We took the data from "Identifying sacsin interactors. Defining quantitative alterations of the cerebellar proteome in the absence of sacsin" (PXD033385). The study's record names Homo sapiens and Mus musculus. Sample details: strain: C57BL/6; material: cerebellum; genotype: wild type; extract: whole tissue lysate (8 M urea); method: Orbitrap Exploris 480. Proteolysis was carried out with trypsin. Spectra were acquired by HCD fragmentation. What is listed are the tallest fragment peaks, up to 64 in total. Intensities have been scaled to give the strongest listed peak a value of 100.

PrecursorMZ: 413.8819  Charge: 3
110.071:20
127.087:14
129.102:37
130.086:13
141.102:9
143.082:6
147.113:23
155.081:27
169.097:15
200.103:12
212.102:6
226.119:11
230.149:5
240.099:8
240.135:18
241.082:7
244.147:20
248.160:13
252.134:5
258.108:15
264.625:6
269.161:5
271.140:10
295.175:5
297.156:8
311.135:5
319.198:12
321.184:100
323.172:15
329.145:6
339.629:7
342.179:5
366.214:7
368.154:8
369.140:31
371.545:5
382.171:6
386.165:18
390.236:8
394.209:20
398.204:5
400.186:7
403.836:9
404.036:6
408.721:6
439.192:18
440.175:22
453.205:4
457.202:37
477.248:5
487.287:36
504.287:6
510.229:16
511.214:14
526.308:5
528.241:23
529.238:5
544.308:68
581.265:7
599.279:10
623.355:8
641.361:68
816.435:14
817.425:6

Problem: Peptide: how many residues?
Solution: 13 residues in total.

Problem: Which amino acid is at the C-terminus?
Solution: It is lysine (K).

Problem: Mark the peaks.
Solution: {"147.113": "y(1)+", "248.160": "y(2)+", "319.198": "y(3)+", "390.236": "y(4)+", "487.287": "y(5)+", "244.147": "y(5)++", "544.308": "y(6)+", "641.361": "y(7)+", "321.184": "y(7)++", "258.108": "b(2)+", "386.165": "b(3)+", "457.202": "b(4)+", "528.241": "b(5)+", "599.279": "b(6)+", "129.102": "y(1)-H2O+", "130.086": "y(1)-NH3+", "230.149": "y(2)-H2O+", "623.355": "y(7)-H2O+", "240.099": "b(2)-H2O+", "241.082": "b(2)-NH3+", "368.154": "b(3)-H2O+", "369.140": "b(3)-NH3+", "439.192": "b(4)-H2O+", "440.175": "b(4)-NH3+", "510.229": "b(5)-H2O+", "511.214": "b(5)-NH3+", "581.265": "b(6)-H2O+", "127.087": "internal-PG-CO", "141.102": "internal-AP-CO", "143.082": "internal-AA", "155.081": "internal-PG", "169.097": "internal-AP", "200.103": "internal-QA", "226.119": "internal-APG", "240.135": "internal-AAP", "252.134": "internal-PGP", "271.140": "internal-QAA", "297.156": "internal-AAPG", "311.135": "internal-EQA-H2O", "323.172": "internal-APGP", "329.145": "internal-EQA", "342.179": "internal-QAAA", "394.209": "internal-PGPAA"}

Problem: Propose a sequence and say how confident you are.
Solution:
1. QEQAAAPGPAATK: 0.99

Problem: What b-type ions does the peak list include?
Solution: b2, b3, b4, b5 and b6.

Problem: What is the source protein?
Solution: Cell cycle exit and neuronal differentiation protein 1 (Cend1, Q9JKC6, Mus musculus), residues 49 to 61.

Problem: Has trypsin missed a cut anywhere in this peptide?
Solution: Count: 0.